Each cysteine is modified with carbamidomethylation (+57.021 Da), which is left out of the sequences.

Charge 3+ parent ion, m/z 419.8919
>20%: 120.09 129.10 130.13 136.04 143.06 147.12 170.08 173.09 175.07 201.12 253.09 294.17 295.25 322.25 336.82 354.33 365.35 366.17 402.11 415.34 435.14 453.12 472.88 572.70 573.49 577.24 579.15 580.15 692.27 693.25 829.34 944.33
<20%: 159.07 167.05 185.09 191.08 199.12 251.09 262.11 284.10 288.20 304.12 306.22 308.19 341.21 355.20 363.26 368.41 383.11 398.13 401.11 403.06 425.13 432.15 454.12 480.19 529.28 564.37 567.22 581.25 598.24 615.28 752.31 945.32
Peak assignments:
* 175.07 = y1 +R
* 304.12 = y2 +E
* 432.15 = y3 +Q
* 579.15 = y4 +F
* 692.27 = y5 +I
* 829.34 = y6 +H
* 415.34 = y6++
* 944.33 = y7 +D
* 472.88 = y7++
* 529.28 = y8++ +L
* 572.70 = y9++ +S
* 201.12 = b2 +IS
* 284.10 = b5++ +LDH
* 173.09 = a2
* 401.11 = a4
* 120.09 = F immonium
* 580.15 = y4 isotope
* 693.25 = y5 isotope
* 945.32 = y7 isotope
Ranked matches:
- ISLDHIFQER, 0.99
Mods: none; Formula: C56H88N16O17; Error: +2.0 ppm; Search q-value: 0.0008; Organism: Exaiptasia diaphana; Precursor neutral mass: 1256.654 Da; Order taken from the database: none

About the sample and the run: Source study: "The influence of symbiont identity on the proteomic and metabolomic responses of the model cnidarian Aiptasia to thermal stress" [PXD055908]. This sample is of Exaiptasia diaphana origin. Host fraction separated from symbionts by centrifugation, freeze-dried; proteins from metabolite-extraction pellet by filter-aided prep (SDC, reduction, alkylation, trypsin), C18 desalting; nanoLC C18 gradient, Orbitrap Fusion Lumos DDA top-20 HCD, ion-trap MS2. Conditions of this sample: material: host tissue fraction (symbionts removed). enzyme=trypsin. Fragmentation by HCD; spectra measured on Orbitrap Fusion Lumos. Fragment masses are of low resolution, good to about 0.5 m/z.